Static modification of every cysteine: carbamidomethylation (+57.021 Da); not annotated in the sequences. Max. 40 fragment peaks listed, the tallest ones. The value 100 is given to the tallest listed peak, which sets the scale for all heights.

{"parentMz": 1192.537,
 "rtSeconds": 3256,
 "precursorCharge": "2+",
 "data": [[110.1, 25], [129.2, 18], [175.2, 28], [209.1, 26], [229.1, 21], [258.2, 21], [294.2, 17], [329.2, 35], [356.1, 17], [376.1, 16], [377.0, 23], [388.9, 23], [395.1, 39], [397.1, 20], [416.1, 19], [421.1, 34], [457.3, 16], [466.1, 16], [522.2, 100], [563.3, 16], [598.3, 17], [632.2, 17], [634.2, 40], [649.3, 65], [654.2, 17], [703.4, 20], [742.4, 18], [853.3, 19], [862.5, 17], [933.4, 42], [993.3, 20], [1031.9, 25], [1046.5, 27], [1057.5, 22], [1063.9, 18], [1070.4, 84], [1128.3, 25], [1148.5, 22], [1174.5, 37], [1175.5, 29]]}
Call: CPHAM[Oxidation]EICNNAPPLEAFSPGR, probability 99%
Chemical formula: C100H154N30O32S3
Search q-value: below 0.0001
Assigned peaks:
  110.1 immonium H
  175.2 y1
  258.2 b2
  329.2 y3
  377.0 b3-H2O
  395.1 b3
  416.1 y4
  466.1 b4
  563.3 y5
  634.2 y6
  742.4 b6
  1063.9 y19++
  1070.4 y10

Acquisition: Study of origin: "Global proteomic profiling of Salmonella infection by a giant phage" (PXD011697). The biological material was derived from Salmonella phage SPN3US. The sample: material: cells; medium: M9CA medium with glucose. The proteins were cleaved with trypsin. Analysis was carried out on Orbitrap Fusion Lumos. Fragments were measured at unit resolution, so match them within 0.5 m/z.